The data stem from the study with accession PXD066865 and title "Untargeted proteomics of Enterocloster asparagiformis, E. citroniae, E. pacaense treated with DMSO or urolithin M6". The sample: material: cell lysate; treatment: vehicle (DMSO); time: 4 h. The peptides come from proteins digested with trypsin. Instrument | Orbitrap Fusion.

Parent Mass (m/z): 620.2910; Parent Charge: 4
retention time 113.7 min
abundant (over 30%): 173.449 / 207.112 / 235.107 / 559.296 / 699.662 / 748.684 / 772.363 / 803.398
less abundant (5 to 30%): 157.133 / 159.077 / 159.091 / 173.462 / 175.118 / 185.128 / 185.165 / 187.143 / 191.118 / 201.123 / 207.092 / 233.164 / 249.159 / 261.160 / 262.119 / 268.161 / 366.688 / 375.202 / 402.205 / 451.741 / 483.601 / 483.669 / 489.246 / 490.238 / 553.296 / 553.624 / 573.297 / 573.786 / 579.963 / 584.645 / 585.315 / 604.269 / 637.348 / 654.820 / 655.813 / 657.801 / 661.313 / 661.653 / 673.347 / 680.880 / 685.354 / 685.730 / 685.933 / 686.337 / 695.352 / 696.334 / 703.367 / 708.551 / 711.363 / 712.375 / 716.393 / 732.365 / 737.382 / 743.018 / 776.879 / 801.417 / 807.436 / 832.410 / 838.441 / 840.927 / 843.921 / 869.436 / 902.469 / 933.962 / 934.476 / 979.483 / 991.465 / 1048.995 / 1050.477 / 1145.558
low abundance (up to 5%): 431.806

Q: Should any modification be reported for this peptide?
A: No, there is none to report.

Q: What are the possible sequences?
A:
- YAFDDEGKMLYGWVAKDNAER (99%)

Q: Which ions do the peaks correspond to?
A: 159.091 [imm(W)]; 175.118 [y1]; 207.112 [a2]; 235.107 [b2]; 366.688 [y6++]; 375.202 [y3]; 402.205 [y7++]; 451.741 [y8++]; 489.246 [y4]; 573.297 [y10++]; 579.963 [y15+++]; 604.269 [y5]; 654.820 [y11++]; 661.313 [y17+++]; 661.653 [y17+++ 13C]; 699.662 [y18+++]; 711.363 [y12++]; 732.365 [y6]; 748.684 [y19+++]; 772.363 [y20+++]; 776.879 [y13++]; 803.398 [y7]; 832.410 [y14-NH3++]; 840.927 [y14++]; 869.436 [y15++]; 902.469 [y8]; 933.962 [y16++]; 991.465 [y17++]; 1048.995 [y18++]; 1145.558 [y10]

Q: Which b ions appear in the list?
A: b2.